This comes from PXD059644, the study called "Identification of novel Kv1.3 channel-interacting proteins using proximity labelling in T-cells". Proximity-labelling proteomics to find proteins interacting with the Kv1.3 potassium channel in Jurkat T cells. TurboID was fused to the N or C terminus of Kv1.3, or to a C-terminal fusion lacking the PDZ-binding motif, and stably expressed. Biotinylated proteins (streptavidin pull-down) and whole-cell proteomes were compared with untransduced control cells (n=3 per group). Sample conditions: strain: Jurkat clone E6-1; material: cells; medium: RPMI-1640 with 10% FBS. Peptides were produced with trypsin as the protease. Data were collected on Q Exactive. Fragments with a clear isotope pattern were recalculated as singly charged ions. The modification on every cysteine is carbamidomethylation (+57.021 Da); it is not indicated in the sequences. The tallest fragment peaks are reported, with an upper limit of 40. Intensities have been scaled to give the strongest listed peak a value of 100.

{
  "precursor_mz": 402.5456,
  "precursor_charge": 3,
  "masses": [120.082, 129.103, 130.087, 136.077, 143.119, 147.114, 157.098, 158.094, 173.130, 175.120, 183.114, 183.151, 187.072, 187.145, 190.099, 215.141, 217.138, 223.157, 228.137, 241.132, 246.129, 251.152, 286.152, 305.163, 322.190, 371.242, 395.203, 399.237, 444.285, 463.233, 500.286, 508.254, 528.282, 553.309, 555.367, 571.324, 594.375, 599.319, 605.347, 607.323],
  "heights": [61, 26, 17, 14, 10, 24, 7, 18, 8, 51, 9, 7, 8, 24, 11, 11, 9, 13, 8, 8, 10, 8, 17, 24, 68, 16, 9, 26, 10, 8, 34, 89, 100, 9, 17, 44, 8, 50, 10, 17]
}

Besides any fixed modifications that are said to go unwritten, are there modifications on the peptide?
No, there is none to report.

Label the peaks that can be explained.
Imm-F 120.08, int. VG-CO 129.10, int. VG 157.10, y1-NH3+ 158.09, y1+ 175.12, int. GE 187.07, int. AVG 228.14, b2+ 286.15, y2-NH3+ 305.16, y2+ 322.19, a3+ 371.24, y7-H2O++ 395.20, b3+ 399.24, a4+ 500.29, y4+ 508.25, b4+ 528.28, a5+ 571.32, b5+ 599.32, y5+ 607.32

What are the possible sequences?
1) RELEAVGEFR | very high

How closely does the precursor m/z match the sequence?
That is an error of -4.2 ppm, since the calculated m/z is 402.5473.

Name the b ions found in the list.
b2, b3, b4 and b5.

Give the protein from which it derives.
Synaptojanin-2 (SYNJ2, O15056), residues 1079 to 1088.

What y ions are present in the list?
y1, y2, y4 and y5.